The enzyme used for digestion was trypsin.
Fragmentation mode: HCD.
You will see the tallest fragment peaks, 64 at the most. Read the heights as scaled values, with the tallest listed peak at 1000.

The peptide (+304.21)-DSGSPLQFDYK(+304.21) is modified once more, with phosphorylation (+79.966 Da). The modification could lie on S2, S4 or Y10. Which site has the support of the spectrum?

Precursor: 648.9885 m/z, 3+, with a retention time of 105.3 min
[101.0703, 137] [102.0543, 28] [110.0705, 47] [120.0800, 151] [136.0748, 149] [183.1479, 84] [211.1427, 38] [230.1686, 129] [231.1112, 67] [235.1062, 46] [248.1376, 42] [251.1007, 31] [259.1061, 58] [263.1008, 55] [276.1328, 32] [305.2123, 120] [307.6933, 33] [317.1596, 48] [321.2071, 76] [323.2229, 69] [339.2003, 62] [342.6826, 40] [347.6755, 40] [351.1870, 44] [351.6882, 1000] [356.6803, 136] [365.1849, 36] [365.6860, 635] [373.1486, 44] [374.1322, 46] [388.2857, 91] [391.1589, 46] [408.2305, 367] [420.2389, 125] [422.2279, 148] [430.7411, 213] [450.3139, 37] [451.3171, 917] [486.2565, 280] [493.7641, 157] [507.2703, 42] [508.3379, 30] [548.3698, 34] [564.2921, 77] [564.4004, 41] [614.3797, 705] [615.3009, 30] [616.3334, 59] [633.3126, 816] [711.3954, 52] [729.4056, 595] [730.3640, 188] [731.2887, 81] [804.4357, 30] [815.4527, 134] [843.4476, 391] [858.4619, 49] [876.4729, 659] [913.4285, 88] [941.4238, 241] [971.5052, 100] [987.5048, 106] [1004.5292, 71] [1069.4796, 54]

The modification sits at S4, so the peptide is (+304.21)-DSGS(+79.97)PLQFDYK(+304.21). b_2 at 507.2703 and b_3 at 564.2921: consistent with S4, not with S2. The site that agrees with y_2 at 614.3797, y_3 at 729.4056 and y_4 at 876.4729 is S4 and not Y10.

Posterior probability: 99%
Annotated peaks: imm. Q = 101.0703, imm. F = 120.0800, imm. Y = 136.0748, int. PL-CO = 183.1479, int. PL = 211.1427, int. FD-CO = 235.1062, int. QF-CO = 248.1376, int. FD = 263.1008, int. QF = 276.1328, intact tag = 305.2123, y_2++ = 307.6933, int. PLQ = 339.2003, int. QFD = 391.1589, b_1 = 420.2389, y_1 = 451.3171, y_5-H2O++ = 493.7641, b_2 = 507.2703, b_3 = 564.2921, y_2 = 614.3797, precursor-H3PO4+++ = 616.3334, b_4-H3PO4 = 633.3126, y_3-H2O = 711.3954, y_3 = 729.4056, b_5-H3PO4 = 730.3640, b_4 = 731.2887, b_6-H3PO4 = 843.4476, y_4-H2O = 858.4619, y_4 = 876.4729, a_6 = 913.4285, b_6 = 941.4238, b_7-H3PO4 = 971.5052, y_5-NH3 = 987.5048, y_5 = 1004.5292, b_7 = 1069.4796